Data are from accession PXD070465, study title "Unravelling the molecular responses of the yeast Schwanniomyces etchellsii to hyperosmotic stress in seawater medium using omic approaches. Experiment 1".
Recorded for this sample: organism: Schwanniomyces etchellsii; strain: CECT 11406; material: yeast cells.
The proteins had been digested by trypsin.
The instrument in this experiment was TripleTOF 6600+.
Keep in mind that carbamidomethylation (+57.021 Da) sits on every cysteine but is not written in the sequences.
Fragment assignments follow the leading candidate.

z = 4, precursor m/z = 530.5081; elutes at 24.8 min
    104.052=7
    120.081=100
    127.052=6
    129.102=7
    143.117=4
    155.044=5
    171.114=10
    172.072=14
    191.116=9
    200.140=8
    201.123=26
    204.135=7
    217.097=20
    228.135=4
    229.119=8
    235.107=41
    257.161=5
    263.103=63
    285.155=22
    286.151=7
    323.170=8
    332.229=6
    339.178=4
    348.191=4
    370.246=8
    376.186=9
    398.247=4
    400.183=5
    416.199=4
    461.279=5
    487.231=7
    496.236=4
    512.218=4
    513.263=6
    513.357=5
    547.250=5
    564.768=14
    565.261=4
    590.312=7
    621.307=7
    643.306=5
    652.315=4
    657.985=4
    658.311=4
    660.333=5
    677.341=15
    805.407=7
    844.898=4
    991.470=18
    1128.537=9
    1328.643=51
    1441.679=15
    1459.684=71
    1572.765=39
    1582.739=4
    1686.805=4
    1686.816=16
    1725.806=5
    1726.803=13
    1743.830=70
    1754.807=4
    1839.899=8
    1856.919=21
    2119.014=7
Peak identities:
  204.135 y2
  332.229 y3
  461.279 y4
  590.312 y5
  677.341 y6
  339.178 y6^2
  805.407 y8
  991.470 y10
  496.236 y10^2
  621.307 y12^2
  1328.643 y13
  1459.684 y14
  487.231 y14^3
  1572.765 y15
  1686.816 y16
  1743.830 y17
  1856.919 y18
  657.985 y19^3
  263.103 b2
  376.186 b3
  547.250 b5
  660.333 b6
  1128.537 b10
  564.768 b10^2
  658.311 b19^3
  129.102 y1-H2O
  1441.679 y14-H2O
  1725.806 y17-H2O
  1726.803 y17-NH3
  1839.899 y18-NH3
  643.306 b6-NH3
  235.107 a2
  348.191 a3
  2119.014 precursor
  143.117 internal LG-CO
  171.114 internal LG
  172.072 internal GN
  200.140 internal NL-CO
  201.123 internal SL
  228.135 internal NL
  229.119 internal DL
  285.155 internal LGN
  400.183 internal DLGN
  416.199 internal GNLM
  104.052 immonium M
  120.081 immonium F
Candidate: FDLGNLMSLHGEGASEEKGK (0.99)
Mods: none; Monoisotopic mass: 2118.0052 Da; Error: -0.9 ppm; Bond coverage: 16 of 19; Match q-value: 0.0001